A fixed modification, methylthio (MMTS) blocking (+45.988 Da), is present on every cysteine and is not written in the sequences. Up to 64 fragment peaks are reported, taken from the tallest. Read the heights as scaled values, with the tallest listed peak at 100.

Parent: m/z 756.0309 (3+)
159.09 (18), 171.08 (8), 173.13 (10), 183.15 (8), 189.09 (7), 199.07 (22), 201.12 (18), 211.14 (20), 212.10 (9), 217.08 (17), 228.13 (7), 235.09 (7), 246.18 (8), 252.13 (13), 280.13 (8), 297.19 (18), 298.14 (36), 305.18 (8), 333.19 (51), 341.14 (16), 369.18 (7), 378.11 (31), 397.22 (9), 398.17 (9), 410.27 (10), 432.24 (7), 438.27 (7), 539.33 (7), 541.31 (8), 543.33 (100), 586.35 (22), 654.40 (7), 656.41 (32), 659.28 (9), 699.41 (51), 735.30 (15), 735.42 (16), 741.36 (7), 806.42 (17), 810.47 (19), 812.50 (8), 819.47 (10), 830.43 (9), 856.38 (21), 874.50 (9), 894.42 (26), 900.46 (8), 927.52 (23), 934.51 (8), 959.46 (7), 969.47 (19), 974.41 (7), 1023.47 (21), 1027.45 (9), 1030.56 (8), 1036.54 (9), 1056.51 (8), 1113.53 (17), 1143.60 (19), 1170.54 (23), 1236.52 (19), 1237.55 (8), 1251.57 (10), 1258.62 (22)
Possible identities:
* ESVATGYHEASSNNYLPIWK | 90%
Molecular formula: C102H148N26O33 | Calculated mass: 2265.0702 Da | Mass error: +0.3 ppm | Share of listed intensity explained: 32% | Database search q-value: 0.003 | Taxon: Saccharomyces cerevisiae
Labelled peaks: W immonium = 159.09, a2+ = 189.09, b2-H2O+ = 199.07, b2+ = 217.08, b3-H2O+ = 298.14, y2+ = 333.19, b4-H2O+ = 369.18, int PIW = 397.22, y4+ = 543.33, y5+ = 656.41, y6+ = 819.47, b9+ = 974.41, b10-H2O+ = 1027.45

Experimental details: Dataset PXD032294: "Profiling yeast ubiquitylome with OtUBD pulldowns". In terms of species, the sample is from Saccharomyces cerevisiae. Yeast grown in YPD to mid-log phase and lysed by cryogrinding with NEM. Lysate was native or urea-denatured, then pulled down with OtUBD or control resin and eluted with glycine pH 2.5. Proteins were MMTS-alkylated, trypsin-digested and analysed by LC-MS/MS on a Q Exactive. Sample details: material: whole cell lysate, affinity pulldown eluate; medium: YPD; time: mid-exponential phase. The digest was prepared with trypsin. Spectra were acquired on Q Exactive.